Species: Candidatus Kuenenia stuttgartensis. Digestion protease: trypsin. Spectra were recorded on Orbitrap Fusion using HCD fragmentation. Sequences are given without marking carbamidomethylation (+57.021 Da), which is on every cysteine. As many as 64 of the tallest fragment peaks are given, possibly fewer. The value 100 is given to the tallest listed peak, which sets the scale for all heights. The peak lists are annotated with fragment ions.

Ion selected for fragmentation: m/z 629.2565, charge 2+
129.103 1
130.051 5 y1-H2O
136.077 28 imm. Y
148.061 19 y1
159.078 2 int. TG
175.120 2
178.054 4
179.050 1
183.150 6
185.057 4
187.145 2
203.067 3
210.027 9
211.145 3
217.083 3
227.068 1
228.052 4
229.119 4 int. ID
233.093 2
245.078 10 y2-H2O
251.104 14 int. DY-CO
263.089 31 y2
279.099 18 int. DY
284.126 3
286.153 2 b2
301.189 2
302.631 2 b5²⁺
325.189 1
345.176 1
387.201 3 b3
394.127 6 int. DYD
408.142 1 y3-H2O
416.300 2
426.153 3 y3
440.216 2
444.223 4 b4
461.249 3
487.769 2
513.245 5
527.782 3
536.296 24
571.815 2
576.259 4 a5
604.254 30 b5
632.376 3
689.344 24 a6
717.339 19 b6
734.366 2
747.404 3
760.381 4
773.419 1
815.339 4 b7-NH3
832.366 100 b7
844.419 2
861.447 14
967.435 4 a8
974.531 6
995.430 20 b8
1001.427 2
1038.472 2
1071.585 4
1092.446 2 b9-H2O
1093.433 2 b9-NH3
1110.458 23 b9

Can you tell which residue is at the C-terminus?
E (glutamate).

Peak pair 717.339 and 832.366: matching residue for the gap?
It works out to 115.027, which fits aspartate (D) (residue mass 115.027).

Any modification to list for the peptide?
Nope.

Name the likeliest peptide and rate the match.
#1 RETGCIDYDE, probability 99%

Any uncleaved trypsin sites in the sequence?
Missed sites: 1, after R1.